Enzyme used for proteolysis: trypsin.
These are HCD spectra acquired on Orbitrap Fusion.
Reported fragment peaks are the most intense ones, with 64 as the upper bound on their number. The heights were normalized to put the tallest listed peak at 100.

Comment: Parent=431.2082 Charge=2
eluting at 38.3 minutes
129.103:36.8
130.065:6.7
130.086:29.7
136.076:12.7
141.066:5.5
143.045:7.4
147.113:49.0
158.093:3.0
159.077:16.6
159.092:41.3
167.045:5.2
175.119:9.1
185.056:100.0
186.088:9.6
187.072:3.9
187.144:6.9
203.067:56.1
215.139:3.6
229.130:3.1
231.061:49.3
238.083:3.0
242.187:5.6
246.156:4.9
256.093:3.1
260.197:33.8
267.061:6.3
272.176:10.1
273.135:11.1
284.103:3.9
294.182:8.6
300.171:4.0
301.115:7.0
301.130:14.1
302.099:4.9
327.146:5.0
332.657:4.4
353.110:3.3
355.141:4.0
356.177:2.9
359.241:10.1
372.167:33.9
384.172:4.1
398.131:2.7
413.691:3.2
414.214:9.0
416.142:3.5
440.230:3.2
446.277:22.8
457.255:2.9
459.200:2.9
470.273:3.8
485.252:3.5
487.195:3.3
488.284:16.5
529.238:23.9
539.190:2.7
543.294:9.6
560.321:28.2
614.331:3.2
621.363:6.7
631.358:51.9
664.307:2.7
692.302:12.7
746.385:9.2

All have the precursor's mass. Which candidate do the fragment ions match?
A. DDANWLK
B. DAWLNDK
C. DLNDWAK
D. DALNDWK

Which one? A, DDANWLK. Count the b and y ions that match: 9 for A, 3 for B, 2 for C and 3 for D.

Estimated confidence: very strong
Marked peaks:
| m/z | ion |
|---|---|
| 129.103 | y(1)-H2O |
| 130.086 | y(1)-NH3 |
| 147.113 | y(1) |
| 158.093 | int(AN-CO) |
| 159.077 | int(DA-CO) |
| 159.092 | imm. W |
| 186.088 | int(AN) |
| 187.072 | int(DA) |
| 203.067 | a(2) |
| 231.061 | b(2) |
| 242.187 | y(2)-H2O |
| 260.197 | y(2) |
| 272.176 | int(WL-CO) |
| 273.135 | int(NW-CO) |
| 300.171 | int(WL) |
| 301.115 | int(DAN) |
| 301.130 | int(NW) |
| 302.099 | b(3) |
| 372.167 | int(ANW) |
| 398.131 | b(4)-H2O |
| 414.214 | int(NWL) |
| 416.142 | b(4) |
| 446.277 | y(3) |
| 485.252 | int(ANWL) |
| 487.195 | int(DANW) |
| 543.294 | y(4)-NH3 |
| 560.321 | y(4) |
| 614.331 | y(5)-NH3 |
| 631.358 | y(5) |
| 746.385 | y(6) |